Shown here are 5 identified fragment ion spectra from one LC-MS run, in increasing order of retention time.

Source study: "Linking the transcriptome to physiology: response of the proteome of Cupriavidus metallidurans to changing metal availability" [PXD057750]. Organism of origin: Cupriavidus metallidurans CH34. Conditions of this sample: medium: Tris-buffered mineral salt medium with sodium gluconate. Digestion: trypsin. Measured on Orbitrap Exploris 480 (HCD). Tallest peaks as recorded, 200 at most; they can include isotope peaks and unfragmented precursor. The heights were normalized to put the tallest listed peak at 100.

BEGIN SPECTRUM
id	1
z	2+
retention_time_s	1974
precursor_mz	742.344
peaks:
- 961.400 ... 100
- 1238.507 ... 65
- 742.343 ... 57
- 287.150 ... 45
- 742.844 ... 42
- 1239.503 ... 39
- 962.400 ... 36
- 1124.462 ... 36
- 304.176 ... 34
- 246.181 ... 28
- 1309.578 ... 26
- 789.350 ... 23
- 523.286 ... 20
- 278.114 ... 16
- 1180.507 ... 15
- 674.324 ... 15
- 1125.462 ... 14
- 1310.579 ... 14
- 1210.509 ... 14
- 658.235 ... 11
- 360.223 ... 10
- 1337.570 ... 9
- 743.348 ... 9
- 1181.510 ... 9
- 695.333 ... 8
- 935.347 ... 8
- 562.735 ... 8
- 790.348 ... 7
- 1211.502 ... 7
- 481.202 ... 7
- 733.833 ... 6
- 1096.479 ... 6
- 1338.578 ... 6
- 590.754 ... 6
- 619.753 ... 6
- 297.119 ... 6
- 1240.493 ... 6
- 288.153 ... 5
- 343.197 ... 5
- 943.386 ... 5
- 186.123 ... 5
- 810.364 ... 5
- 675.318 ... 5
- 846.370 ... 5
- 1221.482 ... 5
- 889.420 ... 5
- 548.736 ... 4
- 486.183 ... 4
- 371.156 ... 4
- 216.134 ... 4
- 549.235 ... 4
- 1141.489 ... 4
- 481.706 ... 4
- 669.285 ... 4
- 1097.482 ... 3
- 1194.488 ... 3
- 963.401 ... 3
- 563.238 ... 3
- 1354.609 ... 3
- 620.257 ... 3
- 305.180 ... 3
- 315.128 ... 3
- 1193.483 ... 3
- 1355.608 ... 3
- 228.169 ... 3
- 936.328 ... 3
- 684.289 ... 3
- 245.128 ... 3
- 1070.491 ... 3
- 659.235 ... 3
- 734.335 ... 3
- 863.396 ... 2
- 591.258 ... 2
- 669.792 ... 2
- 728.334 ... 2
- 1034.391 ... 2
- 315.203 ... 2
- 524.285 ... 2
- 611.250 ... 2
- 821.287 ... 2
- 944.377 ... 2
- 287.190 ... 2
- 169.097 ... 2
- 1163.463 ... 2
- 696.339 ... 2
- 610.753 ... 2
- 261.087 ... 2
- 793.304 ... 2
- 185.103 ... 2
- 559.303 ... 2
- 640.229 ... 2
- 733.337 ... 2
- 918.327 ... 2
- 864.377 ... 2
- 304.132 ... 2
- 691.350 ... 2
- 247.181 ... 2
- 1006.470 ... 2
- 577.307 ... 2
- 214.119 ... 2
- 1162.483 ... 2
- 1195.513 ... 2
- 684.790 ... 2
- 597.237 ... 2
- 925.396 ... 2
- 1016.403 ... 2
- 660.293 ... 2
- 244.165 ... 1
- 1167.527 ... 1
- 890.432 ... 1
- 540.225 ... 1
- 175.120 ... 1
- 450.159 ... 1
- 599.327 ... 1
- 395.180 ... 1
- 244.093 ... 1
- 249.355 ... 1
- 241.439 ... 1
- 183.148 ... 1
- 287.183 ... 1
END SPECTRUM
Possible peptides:
- FRPGTDDGDYNVK (confidence 99%)
Fragment ions:
246.181 y2 +VK
360.223 y3 +N
523.286 y4 +Y
695.333 y6 +GD
810.364 y7 +D
925.396 y8 +D
1180.507 y11 +PGT
590.754 y11^2
304.176 b2 +FR
559.303 b5 +PGT
674.324 b6 +D
789.350 b7 +D
395.180 b7^2
846.370 b8 +G
961.400 b9 +D
481.202 b9^2
1124.462 b10 +Y
562.735 b10^2
1238.507 b11 +N
619.753 b11^2
1337.570 b12 +V
669.285 b12^2
228.169 y2-H2O
343.197 y3-NH3
287.150 b2-NH3
943.386 b9-H2O
944.377 b9-NH3
1221.482 b11-NH3
610.753 b11-H2O^2
1210.509 a11
1309.578 a12
733.337 p-H2O^2
733.833 p-NH3^2
742.343 p^2
186.123 NV-CO internal
214.119 NV internal
278.114 YN internal
371.156 PGTD internal
450.159 GDYN internal
486.183 PGTDD internal
288.153 b2-NH3 isotope
305.180 b2 isotope
481.706 b9^2 isotope
524.285 y4 isotope
563.238 b10^2 isotope
591.258 y11^2 isotope
611.250 b11-H2O^2 isotope
620.257 b11^2 isotope
669.792 b12^2 isotope
696.339 y6 isotope
734.335 p-NH3^2 isotope
742.844 p^2 isotope
743.348 p^2 2nd isotope
790.348 b7 isotope
962.400 b9 isotope
963.401 b9 2nd isotope
1125.462 b10 isotope
1181.510 y11 isotope
1211.502 a11 isotope
1239.503 b11 isotope
1310.579 a12 isotope
1338.578 b12 isotope

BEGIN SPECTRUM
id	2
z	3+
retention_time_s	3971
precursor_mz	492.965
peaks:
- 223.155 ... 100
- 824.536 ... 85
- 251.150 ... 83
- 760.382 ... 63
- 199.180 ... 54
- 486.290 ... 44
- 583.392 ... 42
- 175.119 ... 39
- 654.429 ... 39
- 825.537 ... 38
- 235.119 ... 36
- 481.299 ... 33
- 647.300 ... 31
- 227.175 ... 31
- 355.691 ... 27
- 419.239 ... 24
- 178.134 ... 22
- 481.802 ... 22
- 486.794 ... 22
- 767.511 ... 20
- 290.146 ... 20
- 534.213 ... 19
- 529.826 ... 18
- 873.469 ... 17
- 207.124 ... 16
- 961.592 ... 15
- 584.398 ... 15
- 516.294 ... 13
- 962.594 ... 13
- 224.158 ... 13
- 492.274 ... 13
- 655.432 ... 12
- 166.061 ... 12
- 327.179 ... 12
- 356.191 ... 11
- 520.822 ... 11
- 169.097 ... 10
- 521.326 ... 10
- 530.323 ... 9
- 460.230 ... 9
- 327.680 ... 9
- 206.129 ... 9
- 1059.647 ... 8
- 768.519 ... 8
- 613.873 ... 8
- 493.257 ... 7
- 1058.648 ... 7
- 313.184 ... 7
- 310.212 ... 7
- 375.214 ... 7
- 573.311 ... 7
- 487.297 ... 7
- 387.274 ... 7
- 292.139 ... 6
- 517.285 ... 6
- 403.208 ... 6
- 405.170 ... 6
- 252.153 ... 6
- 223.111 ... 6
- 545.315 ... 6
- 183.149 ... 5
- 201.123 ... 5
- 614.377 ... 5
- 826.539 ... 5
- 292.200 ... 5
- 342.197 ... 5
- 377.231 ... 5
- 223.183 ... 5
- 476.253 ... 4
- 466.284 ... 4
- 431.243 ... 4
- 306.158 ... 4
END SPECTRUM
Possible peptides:
- HLPAPHGIAPVLVR (confidence 99%)
Fragment ions:
175.119 y1 +R
387.274 y3 +LV
583.392 y5 +PV
292.200 y5^2
654.429 y6 +A
767.511 y7 +I
824.536 y8 +G
961.592 y9 +H
481.299 y9^2
1058.648 y10 +P
529.826 y10^2
377.231 y11^3 +A
613.873 y12^2 +P
251.150 b2 +HL
419.239 b4 +PA
516.294 b5 +P
327.179 b6^2 +H
355.691 b7^2 +G
223.155 a2
169.097 PA internal
207.124 PH-CO internal
235.119 PH internal
292.139 PHG internal
306.158 APH internal
310.212 PVL internal
403.208 PAPH internal
460.230 PAPHG internal
573.311 PAPHGI internal
224.158 a2 isotope
252.153 b2 isotope
327.680 b6^2 isotope
356.191 b7^2 isotope
481.802 y9^2 isotope
530.323 y10^2 isotope
584.398 y5 isotope
614.377 y12^2 isotope
655.432 y6 isotope
768.519 y7 isotope
825.537 y8 isotope
826.539 y8 2nd isotope
962.594 y9 isotope
1059.647 y10 isotope
Probable co-eluting peptide: ILLIEDDR, charge 2, m/z 493.78; its peaks: b2 227.175, y2 290.146, y3 405.170, y4 534.213, y5 647.300, y6 760.382, y7 873.469

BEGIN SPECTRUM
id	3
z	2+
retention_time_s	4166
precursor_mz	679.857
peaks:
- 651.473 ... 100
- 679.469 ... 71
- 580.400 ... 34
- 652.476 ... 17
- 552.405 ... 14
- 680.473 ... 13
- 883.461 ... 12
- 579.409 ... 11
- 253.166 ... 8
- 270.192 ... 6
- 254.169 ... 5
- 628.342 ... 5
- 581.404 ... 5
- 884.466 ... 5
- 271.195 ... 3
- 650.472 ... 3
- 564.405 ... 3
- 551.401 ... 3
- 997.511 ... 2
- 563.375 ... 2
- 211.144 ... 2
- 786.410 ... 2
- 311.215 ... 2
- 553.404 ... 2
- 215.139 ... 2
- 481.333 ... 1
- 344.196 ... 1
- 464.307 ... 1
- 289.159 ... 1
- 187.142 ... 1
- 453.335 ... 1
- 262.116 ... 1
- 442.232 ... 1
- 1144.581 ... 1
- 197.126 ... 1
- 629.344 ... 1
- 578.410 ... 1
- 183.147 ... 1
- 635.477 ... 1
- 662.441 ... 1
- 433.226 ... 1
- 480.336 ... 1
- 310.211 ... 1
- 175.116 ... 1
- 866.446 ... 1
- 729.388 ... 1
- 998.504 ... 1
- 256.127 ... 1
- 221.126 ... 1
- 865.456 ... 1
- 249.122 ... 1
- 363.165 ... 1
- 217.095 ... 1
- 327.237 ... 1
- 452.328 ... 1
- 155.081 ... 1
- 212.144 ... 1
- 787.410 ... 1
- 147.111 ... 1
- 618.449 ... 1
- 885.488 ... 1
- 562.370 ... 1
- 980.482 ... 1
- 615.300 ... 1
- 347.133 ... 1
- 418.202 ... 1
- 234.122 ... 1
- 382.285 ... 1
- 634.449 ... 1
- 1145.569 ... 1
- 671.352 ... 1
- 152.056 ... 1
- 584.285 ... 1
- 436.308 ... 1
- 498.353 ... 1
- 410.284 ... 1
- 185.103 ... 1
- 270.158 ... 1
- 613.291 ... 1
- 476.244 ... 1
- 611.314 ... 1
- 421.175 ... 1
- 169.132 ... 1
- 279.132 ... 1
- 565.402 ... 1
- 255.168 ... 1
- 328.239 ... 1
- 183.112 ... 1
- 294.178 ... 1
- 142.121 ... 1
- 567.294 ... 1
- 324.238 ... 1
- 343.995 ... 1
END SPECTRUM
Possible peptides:
- LTFNPGTPIENR (confidence 90%)
Fragment ions:
175.116 y1 +R
289.159 y2 +N
418.202 y3 +E
628.342 y5 +PI
729.388 y6 +T
786.410 y7 +G
883.461 y8 +P
442.232 y8^2
997.511 y9 +N
1144.581 y10 +F
215.139 b2 +LT
476.244 b4 +FN
611.314 y5-NH3
865.456 y8-H2O
866.446 y8-NH3
433.226 y8-H2O^2
980.482 y9-NH3
197.126 b2-H2O
344.196 b3-H2O
613.291 b6-NH3
187.142 a2
671.352 p-NH3^2
629.344 y5 isotope
787.410 y7 isotope
884.466 y8 isotope

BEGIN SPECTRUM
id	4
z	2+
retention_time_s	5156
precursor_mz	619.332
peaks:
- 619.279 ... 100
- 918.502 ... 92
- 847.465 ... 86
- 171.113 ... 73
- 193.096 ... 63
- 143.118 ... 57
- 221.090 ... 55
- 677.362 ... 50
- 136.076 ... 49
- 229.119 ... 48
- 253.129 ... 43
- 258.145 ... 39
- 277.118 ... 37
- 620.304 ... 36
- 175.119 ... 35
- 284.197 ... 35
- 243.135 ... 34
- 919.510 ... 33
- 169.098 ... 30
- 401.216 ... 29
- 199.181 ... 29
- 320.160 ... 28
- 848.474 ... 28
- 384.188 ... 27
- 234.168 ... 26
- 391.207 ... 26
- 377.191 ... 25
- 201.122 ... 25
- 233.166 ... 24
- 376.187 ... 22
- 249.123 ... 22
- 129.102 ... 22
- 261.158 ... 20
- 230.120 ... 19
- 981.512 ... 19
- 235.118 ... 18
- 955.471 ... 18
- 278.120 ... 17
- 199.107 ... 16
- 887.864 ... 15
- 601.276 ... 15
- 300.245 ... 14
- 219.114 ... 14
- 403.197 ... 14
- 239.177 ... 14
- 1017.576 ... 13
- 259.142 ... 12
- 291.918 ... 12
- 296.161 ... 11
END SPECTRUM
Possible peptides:
- GYVAGLYLPER (confidence 99%)
Fragment ions:
175.119 y1 +R
401.216 y3 +PE
677.362 y5 +YL
847.465 y7 +GL
918.502 y8 +A
1017.576 y9 +V
221.090 b2 +GY
320.160 b3 +V
384.188 y3-NH3
193.096 a2
136.076 imm(Y)
848.474 y7 isotope
919.510 y8 isotope

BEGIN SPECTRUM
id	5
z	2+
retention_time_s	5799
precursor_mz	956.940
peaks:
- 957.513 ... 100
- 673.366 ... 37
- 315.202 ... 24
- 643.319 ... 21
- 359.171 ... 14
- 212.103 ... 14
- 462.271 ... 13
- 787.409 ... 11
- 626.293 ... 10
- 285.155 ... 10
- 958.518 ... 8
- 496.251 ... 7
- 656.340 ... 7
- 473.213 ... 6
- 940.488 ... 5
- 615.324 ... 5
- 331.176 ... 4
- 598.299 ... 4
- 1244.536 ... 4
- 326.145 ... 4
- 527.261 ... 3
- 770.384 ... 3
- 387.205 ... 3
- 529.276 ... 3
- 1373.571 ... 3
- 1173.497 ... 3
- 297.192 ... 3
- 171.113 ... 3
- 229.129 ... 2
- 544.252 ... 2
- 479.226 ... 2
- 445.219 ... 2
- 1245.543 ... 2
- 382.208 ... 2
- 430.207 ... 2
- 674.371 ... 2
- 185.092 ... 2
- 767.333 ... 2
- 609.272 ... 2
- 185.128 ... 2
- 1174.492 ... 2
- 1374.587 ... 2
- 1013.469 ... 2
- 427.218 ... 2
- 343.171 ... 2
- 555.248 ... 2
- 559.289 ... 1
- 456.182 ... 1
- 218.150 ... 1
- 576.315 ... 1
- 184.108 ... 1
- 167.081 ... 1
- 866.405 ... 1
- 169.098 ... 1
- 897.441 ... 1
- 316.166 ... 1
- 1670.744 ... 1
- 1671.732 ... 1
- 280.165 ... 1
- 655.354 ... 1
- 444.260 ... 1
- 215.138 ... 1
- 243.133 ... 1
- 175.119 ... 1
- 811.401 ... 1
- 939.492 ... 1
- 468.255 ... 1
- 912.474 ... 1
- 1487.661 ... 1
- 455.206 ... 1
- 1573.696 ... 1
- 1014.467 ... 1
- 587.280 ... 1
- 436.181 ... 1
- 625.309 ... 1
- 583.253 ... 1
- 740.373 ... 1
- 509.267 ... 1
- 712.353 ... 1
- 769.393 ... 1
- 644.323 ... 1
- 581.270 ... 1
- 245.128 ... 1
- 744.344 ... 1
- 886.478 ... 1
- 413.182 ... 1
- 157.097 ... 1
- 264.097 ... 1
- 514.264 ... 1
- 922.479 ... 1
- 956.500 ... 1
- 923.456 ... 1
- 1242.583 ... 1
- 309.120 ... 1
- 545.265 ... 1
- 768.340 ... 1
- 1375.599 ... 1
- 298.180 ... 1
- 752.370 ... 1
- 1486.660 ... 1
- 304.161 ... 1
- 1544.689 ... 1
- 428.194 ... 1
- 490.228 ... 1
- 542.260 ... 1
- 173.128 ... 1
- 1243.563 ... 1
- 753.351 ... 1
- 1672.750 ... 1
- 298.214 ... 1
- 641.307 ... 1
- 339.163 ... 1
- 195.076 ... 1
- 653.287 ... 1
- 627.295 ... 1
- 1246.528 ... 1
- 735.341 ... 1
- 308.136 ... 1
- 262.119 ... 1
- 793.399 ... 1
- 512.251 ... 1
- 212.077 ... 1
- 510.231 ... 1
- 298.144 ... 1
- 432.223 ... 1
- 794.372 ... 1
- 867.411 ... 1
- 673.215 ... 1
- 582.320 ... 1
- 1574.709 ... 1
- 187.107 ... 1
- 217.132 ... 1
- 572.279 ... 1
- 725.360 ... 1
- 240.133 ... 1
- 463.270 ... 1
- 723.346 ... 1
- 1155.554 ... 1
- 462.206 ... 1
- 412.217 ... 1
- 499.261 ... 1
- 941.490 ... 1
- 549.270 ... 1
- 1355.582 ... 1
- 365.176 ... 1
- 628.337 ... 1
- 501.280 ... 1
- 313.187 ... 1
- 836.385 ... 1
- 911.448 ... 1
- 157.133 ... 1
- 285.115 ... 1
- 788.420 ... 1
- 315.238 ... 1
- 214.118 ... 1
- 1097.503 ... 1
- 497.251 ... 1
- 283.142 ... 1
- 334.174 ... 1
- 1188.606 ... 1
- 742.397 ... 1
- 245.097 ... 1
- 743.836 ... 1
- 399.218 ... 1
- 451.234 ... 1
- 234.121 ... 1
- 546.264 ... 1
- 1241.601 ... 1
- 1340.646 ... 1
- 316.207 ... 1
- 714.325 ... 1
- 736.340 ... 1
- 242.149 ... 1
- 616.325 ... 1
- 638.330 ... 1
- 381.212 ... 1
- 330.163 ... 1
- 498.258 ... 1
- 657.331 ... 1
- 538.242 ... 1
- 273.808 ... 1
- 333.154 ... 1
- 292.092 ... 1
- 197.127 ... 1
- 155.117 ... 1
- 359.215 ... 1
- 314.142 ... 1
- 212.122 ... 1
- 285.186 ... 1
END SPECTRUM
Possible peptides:
- IEPSLEAC[+57.0215]FVNYGEER (confidence 90%)
Fragment ions:
175.119 y1 +R
304.161 y2 +E
490.228 y4 +GE
653.287 y5 +Y
767.333 y6 +N
866.405 y7 +V
1013.469 y8 +F
1173.497 y9 +C[+57.0215]
1244.536 y10 +A
1373.571 y11 +E
1486.660 y12 +L
743.836 y12^2
1573.696 y13 +S
1670.744 y14 +P
243.133 b2 +IE
427.218 b4 +PS
740.373 b7 +LEA
1355.582 y11-H2O
1242.583 b11-H2O
1243.563 b11-NH3
215.138 a2
768.340 y6 isotope
867.411 y7 isotope
1014.467 y8 isotope
1174.492 y9 isotope
1245.543 y10 isotope
1487.661 y12 isotope
1574.709 y13 isotope